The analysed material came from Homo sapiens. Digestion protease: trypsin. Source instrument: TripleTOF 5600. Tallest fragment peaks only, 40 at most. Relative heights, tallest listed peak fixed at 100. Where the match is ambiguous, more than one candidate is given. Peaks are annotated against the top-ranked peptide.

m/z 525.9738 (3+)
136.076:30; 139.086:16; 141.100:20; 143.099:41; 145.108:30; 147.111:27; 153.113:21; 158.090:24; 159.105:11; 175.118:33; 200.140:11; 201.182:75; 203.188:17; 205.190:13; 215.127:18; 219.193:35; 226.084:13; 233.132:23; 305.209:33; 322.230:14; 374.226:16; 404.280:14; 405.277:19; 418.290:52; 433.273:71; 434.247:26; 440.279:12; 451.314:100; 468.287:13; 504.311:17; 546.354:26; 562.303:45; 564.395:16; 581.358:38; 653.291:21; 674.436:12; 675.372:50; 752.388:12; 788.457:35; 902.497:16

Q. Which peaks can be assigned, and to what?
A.
  175.118 y1 +R
  562.303 y5
  675.372 y6 +I
  902.497 y8 +NI
  433.273 b1 +(itraq8)-Q
  546.354 b2 +L
  788.457 b4 +QN
  158.090 y1-NH3
  405.277 a1

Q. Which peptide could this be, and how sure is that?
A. (itraq8)-QLQNIIQATSR
Certainty: 0.99

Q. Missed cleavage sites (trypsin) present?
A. It has none.

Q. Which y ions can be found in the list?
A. y1, y5, y6 and y8.